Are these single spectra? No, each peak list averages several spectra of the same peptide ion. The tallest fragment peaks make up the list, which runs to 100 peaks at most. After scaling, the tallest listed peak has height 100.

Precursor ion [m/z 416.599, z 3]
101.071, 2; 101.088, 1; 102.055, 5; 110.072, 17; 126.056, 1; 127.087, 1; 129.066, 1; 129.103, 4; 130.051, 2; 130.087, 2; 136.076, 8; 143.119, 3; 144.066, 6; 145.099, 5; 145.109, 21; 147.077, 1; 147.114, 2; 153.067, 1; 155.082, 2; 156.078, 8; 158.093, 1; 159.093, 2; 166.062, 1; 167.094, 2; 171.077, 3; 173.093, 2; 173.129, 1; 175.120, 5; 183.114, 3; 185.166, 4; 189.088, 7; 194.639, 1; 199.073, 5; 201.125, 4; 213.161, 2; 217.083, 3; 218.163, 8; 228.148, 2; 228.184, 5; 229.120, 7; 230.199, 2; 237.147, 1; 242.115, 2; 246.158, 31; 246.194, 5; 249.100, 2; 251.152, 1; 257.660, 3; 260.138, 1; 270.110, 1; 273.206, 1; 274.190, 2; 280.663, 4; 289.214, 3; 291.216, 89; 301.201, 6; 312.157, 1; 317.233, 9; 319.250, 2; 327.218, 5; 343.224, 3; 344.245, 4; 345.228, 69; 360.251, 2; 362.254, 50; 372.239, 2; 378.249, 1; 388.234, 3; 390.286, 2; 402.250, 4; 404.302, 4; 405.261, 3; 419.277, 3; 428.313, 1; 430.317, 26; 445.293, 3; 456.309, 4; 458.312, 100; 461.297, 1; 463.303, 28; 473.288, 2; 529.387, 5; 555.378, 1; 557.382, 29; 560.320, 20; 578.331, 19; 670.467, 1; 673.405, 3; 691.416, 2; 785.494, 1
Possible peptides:
1. [iTRAQ4plex]-TVLVIDTAK[iTRAQ4plex], probability 99%
Elemental formula: C51[13C]6H102N12[15N]2O16
Share of listed intensity explained: 78%
Protein: Fructose-bisphosphate aldolase (FBPA, Q7KQL9)
Residues: 155-163
Peak labels: 145.099 TA-CO internal | 145.109 cleaved tag | 155.082 TA-H2O internal | 173.093 TA internal | 185.166 VL-CO internal | 189.088 DT-CO internal | 199.073 DT-H2O internal | 201.125 ID-CO internal | 213.161 VL internal | 217.083 DT internal | 218.163 a1 | 229.120 ID internal | 246.158 b1 | 273.206 y1-H2O | 274.190 y1-NH3 | 280.663 y4-H2O^2 | 291.216 y1 | 317.233 a2 | 327.218 b2-H2O | 344.245 y2-H2O | 345.228 b2 | 362.254 y2 | 430.317 a3 | 445.293 y3-H2O | 458.312 b3 | 463.303 y3 | 529.387 a4 | 557.382 b4 | 560.320 y4-H2O | 578.331 y4 | 670.467 b5 | 673.405 y5-H2O | 691.416 y5 | 785.494 b6

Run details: Sample organism: Plasmodium falciparum. The data were collected using HCD fragmentation.